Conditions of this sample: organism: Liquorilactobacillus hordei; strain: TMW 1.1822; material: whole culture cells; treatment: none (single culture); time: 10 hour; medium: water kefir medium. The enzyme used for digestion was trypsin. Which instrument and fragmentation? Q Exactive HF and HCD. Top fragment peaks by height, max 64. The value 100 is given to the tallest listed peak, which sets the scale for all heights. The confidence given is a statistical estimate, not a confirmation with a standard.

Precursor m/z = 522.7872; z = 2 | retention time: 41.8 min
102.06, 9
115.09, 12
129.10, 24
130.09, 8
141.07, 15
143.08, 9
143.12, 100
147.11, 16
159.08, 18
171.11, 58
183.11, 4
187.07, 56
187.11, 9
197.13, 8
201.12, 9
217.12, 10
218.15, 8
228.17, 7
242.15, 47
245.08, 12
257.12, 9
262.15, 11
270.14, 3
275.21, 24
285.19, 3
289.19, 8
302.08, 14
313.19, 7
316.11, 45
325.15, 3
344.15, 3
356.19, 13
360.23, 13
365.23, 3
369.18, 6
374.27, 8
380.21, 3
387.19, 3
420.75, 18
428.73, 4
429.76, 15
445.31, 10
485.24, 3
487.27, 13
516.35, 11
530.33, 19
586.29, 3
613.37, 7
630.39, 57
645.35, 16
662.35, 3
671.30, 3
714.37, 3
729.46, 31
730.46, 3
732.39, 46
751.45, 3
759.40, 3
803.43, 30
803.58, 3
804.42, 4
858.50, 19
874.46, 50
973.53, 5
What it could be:
1. GIAASDGIAAAK	confident, 99%
Modifications: none
Chemical formula: C44H77N13O16
Calculated mass: 1043.5611 Da
Intensity explained: 53%
Protein: Phosphoenolpyruvate-protein phosphotransferase (BSQ49_08745, A0A3Q8CYZ1)
Residues: 7-18
Observed mass: 1043.560 Da
Assignments: 115.09 internal AA-28, 129.10 y1-18, 130.09 y1-17, 141.07 internal AS-18, 143.08 internal AA, 143.12 a2, 147.11 y1, 159.08 internal AS, 171.11 b2, 201.12 y2-17, 218.15 y2, 242.15 b3, 285.19 a4, 289.19 y3, 313.19 b4, 360.23 y4, 428.73 y10-18(2+), 530.33 y6, 645.35 y7, 714.37 y8-18, 732.39 y8, 803.43 y9, 874.46 y10